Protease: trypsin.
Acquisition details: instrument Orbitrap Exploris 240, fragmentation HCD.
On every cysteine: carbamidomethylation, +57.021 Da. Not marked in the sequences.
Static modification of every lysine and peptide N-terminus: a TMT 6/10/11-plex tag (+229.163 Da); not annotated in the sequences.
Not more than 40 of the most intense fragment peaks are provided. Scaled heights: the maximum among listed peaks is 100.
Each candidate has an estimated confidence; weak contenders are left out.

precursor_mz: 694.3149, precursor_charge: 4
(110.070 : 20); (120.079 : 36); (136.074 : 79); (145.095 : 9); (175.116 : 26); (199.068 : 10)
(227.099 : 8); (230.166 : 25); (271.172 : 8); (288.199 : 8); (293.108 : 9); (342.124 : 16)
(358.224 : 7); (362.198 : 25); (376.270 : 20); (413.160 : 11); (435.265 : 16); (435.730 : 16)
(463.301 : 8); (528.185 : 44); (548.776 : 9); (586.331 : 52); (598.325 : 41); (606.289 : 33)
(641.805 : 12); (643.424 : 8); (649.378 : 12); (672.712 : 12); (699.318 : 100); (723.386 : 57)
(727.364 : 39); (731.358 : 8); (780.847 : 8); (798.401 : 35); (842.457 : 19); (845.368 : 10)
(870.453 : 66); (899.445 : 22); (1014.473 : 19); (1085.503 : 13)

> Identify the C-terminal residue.
Arginine, written R.

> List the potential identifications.
1) QIDHFPEDADYEADTAEYFLR: confident

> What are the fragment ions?
110.07 = imm. H, 120.08 = imm. F, 136.07 = imm. Y, 175.12 = y1, 227.10 = internal PE, 230.17 = tag ion, 271.17 = y2-NH3, 288.20 = y2, 293.11 = internal YE, 342.12 = internal PED, 358.22 = b1, 362.20 = b4++, 413.16 = internal PEDA, 435.27 = y3, 435.73 = b5++, 528.19 = internal PEDAD, 548.78 = b7++, 586.33 = b3, 598.33 = y4, 606.29 = b8++, 641.81 = b9++, 699.32 = b10++, 723.39 = b4, 727.36 = y5, 780.85 = b11++, 798.40 = y6, 842.46 = a5, 845.37 = b12++, 870.45 = b5, 899.45 = y7, 1014.47 = y8, 1085.50 = y9

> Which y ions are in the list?
y1, y2, y3, y4, y5, y6, y7, y8 and y9.

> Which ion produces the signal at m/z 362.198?
The ion at m/z 362.198 is b4++, corresponding to the first 4 residues (QIDH), charge 2+.